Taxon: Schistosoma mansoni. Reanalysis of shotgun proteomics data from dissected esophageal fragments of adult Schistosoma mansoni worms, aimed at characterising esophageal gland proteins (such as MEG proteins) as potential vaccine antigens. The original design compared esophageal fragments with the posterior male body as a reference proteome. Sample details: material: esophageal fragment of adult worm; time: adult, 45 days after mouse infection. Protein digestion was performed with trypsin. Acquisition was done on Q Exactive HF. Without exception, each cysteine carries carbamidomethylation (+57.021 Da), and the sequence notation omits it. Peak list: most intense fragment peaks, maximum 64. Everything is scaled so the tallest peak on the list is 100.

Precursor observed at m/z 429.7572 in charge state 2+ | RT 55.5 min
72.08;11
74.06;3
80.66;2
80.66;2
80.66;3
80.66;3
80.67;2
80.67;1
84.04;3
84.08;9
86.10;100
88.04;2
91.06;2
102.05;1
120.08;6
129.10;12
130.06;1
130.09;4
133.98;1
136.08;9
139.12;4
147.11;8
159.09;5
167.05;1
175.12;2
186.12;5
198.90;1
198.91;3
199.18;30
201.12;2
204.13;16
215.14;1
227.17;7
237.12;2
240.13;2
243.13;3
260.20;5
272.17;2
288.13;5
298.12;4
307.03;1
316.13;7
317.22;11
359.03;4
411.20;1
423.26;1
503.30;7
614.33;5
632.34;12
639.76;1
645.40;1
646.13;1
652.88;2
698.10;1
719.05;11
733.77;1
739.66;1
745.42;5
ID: LLEWIGK
Match confidence: 0.99
Explained intensity: 72%
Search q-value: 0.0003
Protein: Beta'-coat protein (A0A3Q0KCM5)
Residues: 725-731
Taxon: Schistosoma mansoni
Order taken from the database: none
Labelled peaks:
72.08;11 <?>
74.06;3 <?>
80.66;2 <?>
80.66;2 <?>
80.66;3 <?>
80.66;3 <?>
80.67;2 <?>
80.67;1 <?>
84.04;3 <E-H2O immonium>
84.08;9 <K-NH3 immonium>
86.10;100 <L/I immonium>
88.04;2 <?>
91.06;2 <?>
102.05;1 <E immonium>
120.08;6 <?>
129.10;12 <y_1-H2O>
130.06;1 <?>
130.09;4 <y_1-NH3>
133.98;1 <?>
136.08;9 <?>
139.12;4 <?>
147.11;8 <y_1>
159.09;5 <W immonium>
167.05;1 <?>
175.12;2 <?>
186.12;5 <y_2-H2O>
198.90;1 <?>
198.91;3 <?>
199.18;30 <a_2>
201.12;2 <?>
204.13;16 <y_2>
215.14;1 <internal LE-CO>
227.17;7 <b_2>
237.12;2 <?>
240.13;2 <?>
243.13;3 <internal LE>
260.20;5 <?>
272.17;2 <?>
288.13;5 <internal EW-CO>
298.12;4 <internal EW-H2O>
307.03;1 <?>
316.13;7 <internal EW>
317.22;11 <y_3>
359.03;4 <?>
411.20;1 <?>
423.26;1 <?>
503.30;7 <y_4>
614.33;5 <y_5-H2O>
632.34;12 <y_5>
639.76;1 <?>
645.40;1 <?>
646.13;1 <?>
652.88;2 <?>
698.10;1 <?>
719.05;11 <?>
733.77;1 <?>
739.66;1 <?>
745.42;5 <y_6>